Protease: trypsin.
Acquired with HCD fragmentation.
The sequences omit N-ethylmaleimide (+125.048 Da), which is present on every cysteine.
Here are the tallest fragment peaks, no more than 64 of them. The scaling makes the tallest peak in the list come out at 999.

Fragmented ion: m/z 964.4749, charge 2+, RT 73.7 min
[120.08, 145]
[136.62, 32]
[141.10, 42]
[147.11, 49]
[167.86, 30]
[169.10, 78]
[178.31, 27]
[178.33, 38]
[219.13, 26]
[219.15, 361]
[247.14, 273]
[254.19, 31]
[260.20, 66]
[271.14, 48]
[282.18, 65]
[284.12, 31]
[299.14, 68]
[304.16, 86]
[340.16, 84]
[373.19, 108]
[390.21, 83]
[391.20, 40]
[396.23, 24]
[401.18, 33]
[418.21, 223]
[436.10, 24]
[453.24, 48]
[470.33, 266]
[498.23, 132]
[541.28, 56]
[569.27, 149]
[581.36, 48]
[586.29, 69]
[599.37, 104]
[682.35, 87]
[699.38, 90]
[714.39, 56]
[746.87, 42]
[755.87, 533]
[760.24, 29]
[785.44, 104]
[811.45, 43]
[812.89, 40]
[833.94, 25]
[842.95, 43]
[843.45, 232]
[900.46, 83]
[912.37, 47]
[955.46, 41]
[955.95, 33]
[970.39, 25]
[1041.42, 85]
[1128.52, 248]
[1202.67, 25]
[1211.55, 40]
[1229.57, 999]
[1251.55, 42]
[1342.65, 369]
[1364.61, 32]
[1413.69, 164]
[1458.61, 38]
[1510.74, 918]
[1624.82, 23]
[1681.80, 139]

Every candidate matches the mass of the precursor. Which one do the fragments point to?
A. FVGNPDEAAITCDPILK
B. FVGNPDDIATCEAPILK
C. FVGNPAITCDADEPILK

C (FVGNPAITCDADEPILK). Number of matched b and y ions: 12 for A, 12 for B and 21 for C.

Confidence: very strong, 99%
What each peak is: 1229.57 is y10 | 1510.74 is y13 | 755.87 is y13(2+) | 1342.65 is y11 | 219.15 is a2 | 247.14 is b2 | 470.33 is y4 | 1128.52 is y9 | 418.21 is b4 | 1413.69 is y12 | 569.27 is b6-NH3 | 120.08 is immonium F | 1681.80 is y15 | 498.23 is b5-NH3 | 785.44 is y7 | 599.37 is y5 | 699.38 is b7 | 682.35 is b7-NH3 | 304.16 is b3 | 340.16 is int. GNPA | 900.46 is y8 | 390.21 is a4 | 169.10 is int. PA | 586.29 is b6 | 260.20 is y2 | 282.18 is int. PAI | 714.39 is y6 | 147.11 is y1 | 581.36 is y5-H2O | 271.14 is int. VGN | 746.87 is y13-H2O(2+) | 141.10 is int. PA-CO | 955.46 is precursor-H2O(2+) | 812.89 is y14(2+) | 1458.61 is b13 | 955.95 is precursor-NH3(2+) | 401.18 is b4-NH3